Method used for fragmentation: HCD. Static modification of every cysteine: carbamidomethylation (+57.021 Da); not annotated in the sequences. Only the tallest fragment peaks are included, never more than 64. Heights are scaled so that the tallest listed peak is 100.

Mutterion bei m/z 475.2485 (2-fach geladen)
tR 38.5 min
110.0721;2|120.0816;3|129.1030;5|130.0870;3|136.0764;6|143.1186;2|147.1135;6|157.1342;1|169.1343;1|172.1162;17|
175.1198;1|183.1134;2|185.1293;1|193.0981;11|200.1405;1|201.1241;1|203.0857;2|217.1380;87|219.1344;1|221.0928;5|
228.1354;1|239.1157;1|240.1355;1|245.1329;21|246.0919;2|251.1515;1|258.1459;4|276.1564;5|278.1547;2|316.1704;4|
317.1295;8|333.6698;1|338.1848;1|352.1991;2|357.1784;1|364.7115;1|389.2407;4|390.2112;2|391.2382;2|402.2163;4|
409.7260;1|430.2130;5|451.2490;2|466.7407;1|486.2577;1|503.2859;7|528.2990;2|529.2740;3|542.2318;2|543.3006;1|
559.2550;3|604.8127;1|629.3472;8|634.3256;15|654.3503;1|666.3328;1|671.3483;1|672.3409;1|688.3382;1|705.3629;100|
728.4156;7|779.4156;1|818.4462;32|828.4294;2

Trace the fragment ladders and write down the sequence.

The precursor's neutral mass is 948.482 Da, given m/z 475.2485 and charge 2+.

y ions: C-terminus first, starting mass water plus a proton (19.018):
y1 147.1135: +128.0957 = K
y2 276.1564: +129.0429 = E
y3 389.2407: +113.0843 = L/I
y4 503.2859: +114.0452 = N
y5 634.3256: +131.0397 = M
y6 705.3629: +71.0373 = A
y7 818.4462: +113.0833 = L/I
MH+ exceeds the last y ion by 131.04, corresponding to M

We read the b series from the N-terminus, starting from a proton (1.007):
b2 245.1329: +244.1256 = a gap, perhaps F + P, or L/I + M
b3 316.1704: +71.0375 = A

Match = MLAMNIEK, mass (calc.) = 948.477 Da. These steps cannot tell L from I.

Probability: 99%
Labelled peaks:
y1: 147.1135
y2: 276.1564
y3: 389.2407
y4: 503.2859
y5: 634.3256
y6: 705.3629
y7: 818.4462
y7(2+): 409.7260
b2: 245.1329
b3: 316.1704
y1-H2O: 129.1030
y1-NH3: 130.0870
y2-H2O: 258.1459
y4-NH3: 486.2577
y6-NH3: 688.3382
a2: 217.1380
internal LA-CO: 157.1342
internal LA: 185.1293
internal NI-CO: 200.1405
internal AM: 203.0857
internal NI: 228.1354
internal MN: 246.0919
internal AMN: 317.1295
internal NIE: 357.1784
internal LAMN: 430.2130